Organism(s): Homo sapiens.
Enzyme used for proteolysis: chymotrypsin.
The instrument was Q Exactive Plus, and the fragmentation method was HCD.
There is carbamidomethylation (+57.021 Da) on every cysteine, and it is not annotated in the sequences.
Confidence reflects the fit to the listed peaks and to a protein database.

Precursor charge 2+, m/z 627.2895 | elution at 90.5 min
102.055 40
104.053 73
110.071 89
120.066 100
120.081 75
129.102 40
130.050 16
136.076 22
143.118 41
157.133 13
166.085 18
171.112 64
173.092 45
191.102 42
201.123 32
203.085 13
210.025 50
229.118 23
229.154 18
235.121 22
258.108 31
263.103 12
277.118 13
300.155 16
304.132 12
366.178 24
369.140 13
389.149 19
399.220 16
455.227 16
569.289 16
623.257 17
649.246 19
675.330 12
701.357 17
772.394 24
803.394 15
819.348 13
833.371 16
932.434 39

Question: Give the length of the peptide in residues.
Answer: It contains 11 residues.

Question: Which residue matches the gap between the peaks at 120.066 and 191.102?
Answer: Spacing 71.036 -> alanine (A), residue mass 71.037.

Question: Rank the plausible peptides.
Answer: VALDFEQEMAT
Confidence: 99%
Other possibilities: none in contention

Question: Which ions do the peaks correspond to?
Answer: y1-H2O 102.055 | imm M 104.053 | y1 120.066 | imm F 120.081 | a2 143.118 | b2 171.112 | y2-H2O 173.092 | y2 191.102 | internal LD-CO 201.123 | internal MA 203.085 | internal LD 229.118 | internal EQ 258.108 | internal DF 263.103 | internal FE 277.118 | internal ALD 300.155 | y3-H2O 304.132 | internal QEM 389.149 | b4 399.220 | b6 675.330 | b7 803.394 | b8 932.434

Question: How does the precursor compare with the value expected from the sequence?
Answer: The m/z should be 627.2896 in theory, so the error is -0.1 ppm.